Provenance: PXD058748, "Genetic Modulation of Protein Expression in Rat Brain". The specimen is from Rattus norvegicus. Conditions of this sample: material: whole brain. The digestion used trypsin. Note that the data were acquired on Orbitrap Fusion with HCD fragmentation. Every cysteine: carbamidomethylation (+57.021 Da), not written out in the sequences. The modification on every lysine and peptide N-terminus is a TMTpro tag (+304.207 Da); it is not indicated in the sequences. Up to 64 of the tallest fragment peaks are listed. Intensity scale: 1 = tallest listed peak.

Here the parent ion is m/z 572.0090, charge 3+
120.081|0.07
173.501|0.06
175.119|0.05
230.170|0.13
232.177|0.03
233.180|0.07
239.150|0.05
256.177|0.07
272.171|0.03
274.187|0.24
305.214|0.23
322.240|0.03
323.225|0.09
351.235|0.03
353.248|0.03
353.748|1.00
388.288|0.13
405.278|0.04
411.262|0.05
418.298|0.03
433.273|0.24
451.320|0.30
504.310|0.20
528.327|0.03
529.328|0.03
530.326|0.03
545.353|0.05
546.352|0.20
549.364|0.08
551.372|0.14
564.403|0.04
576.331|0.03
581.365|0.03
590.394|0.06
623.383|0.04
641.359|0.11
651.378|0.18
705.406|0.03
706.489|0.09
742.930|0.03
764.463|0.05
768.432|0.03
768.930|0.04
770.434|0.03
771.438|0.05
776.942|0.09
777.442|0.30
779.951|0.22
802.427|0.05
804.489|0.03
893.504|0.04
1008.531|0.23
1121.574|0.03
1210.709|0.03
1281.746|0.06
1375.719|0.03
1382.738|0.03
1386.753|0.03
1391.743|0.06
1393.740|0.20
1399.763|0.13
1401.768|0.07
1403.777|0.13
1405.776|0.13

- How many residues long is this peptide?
  9 amino acid residues.

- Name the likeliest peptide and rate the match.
  QAFLEDVRK (confidence 99%)

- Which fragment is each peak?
  m/z 120.081: Imm-F
m/z 256.177: int. VR
m/z 305.214: cleaved tag
m/z 353.748: y3 2+
m/z 405.278: a1
m/z 411.262: y4 2+
m/z 433.273: b1
m/z 451.320: y1
m/z 504.310: b2
m/z 590.394: y2-NH3
m/z 623.383: a3
m/z 651.378: b3
m/z 706.489: y3
m/z 764.463: b4
m/z 804.489: y4-NH3
m/z 893.504: b5
m/z 1008.531: b6
m/z 1210.709: y7
m/z 1281.746: y8

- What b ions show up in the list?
  b1, b2, b3, b4, b5 and b6.

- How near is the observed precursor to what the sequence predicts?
  The mass error is -1.1 ppm, as the calculated m/z is 572.0096.

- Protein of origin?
  6-phosphogluconate dehydrogenase, decarboxylating (Pgd, P85968), residues 317 to 325 (other genes whose proteins hold it: 1).